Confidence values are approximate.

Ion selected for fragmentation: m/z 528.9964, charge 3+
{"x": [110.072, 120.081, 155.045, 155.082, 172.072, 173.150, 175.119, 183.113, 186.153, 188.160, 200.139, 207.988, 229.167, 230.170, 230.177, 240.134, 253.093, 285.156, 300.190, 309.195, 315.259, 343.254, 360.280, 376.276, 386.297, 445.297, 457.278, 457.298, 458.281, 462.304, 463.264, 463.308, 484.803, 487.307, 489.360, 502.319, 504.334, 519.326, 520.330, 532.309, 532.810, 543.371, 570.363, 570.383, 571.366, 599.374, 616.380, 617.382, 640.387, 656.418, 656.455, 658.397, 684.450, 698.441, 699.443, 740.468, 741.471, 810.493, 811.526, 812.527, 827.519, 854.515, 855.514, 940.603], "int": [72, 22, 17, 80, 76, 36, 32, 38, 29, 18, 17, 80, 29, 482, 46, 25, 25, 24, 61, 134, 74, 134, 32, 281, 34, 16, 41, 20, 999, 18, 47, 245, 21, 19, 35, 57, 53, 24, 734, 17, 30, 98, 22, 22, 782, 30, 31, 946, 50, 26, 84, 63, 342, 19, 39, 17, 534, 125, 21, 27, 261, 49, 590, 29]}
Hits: {"(tmt)-LDLLGNLPGSK(tmt)": "99%"}
Modified residues: a TMT 6/10/11-plex tag on the N-terminus and a TMT 6/10/11-plex tag on K11
Formula: C66[13C]8H127N15[15N]2O20
Mass error: +1.3 ppm
Matched intensity: 83%
Stretches of unproven order: none
Assigned peaks: 155.082 [internal PG]; 172.072 [internal GN]; 230.170 [intact tag]; 285.156 [internal LGN]; 300.190 [y4-H2O^2+]; 309.195 [y4^2+]; 315.259 [a1]; 343.254 [b1]; 376.276 [y1]; 445.297 [y2-H2O]; 458.281 [b2]; 463.308 [y2]; 502.319 [y3-H2O]; 520.330 [y3]; 543.371 [a3]; 571.366 [b3]; 599.374 [y4-H2O]; 617.382 [y4]; 656.455 [a4]; 684.450 [b4]; 741.471 [b5]; 827.519 [a6]; 855.514 [b6]

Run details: Source species: Homo sapiens. Conditions of this sample: run type: fraction series; material: cells; fraction: 7. The protein sample was treated with trypsin for digestion. Setup: Q Exactive HF, HCD.